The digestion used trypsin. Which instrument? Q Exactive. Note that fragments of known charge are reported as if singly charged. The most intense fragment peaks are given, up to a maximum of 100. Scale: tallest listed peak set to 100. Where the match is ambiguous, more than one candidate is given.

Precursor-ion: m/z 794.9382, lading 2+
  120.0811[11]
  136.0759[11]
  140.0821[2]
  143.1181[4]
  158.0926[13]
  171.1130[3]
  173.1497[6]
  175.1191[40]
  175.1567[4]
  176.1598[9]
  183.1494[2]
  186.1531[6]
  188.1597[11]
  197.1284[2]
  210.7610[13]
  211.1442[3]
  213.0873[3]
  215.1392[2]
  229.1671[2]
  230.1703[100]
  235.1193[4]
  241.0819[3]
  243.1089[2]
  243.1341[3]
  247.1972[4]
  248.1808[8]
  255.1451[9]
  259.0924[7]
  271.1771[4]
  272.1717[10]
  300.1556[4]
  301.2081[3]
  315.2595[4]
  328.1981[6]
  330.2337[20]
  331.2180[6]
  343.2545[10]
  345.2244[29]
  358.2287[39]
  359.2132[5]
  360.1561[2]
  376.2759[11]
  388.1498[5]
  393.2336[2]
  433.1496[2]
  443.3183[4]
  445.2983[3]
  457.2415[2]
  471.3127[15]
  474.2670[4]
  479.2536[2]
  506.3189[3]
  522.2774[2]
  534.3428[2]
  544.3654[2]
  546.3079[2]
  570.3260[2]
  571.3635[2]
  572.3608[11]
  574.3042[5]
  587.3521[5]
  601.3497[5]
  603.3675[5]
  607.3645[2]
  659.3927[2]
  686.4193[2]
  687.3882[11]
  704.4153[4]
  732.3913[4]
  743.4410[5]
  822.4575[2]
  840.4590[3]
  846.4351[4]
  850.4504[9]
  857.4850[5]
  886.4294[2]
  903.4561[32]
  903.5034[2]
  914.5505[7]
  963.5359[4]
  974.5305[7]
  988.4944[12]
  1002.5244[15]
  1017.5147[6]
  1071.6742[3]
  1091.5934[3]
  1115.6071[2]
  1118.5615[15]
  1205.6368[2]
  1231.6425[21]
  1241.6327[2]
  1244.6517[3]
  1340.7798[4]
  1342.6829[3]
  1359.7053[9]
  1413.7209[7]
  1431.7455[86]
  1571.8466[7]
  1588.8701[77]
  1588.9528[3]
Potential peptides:
- [TMT6plex]-QLTC[Carbamidomethyl]NGVLEGIR | 99%
Modifications: a TMT 6/10/11-plex tag on the N-terminus and carbamidomethylation on C4 | Theoretical neutral mass: 1587.8606 Da | Cleavages seen: 10 of 11 | Cleavage: one end was not made by the enzyme | Order taken from the database: G10-I11
Identified fragments: y1-NH3 at 158.0926, y1 at 175.1191, tag ion at 230.1703, y2-NH3 at 271.1771, internal LEG at 300.1556, y3-NH3 at 328.1981, a1 at 330.2337, y3 at 345.2244, b1 at 358.2287, internal TC[Carbamidomethyl]NG at 433.1496, a2 at 443.3183, y4-NH3 at 457.2415, b2 at 471.3127, y4 at 474.2670, a3 at 544.3654, y5-NH3 at 570.3260, b3 at 572.3608, y5 at 587.3521, y6 at 686.4193, b4 at 732.3913, y7 at 743.4410, y8-NH3 at 840.4590, b5 at 846.4351, y8 at 857.4850, b6-NH3 at 886.4294, b6 at 903.4561, a7 at 974.5305, b7 at 1002.5244, y9 at 1017.5147, b8 at 1115.6071, y10 at 1118.5615, y11 at 1231.6425, b9 at 1244.6517, prec at 1588.8701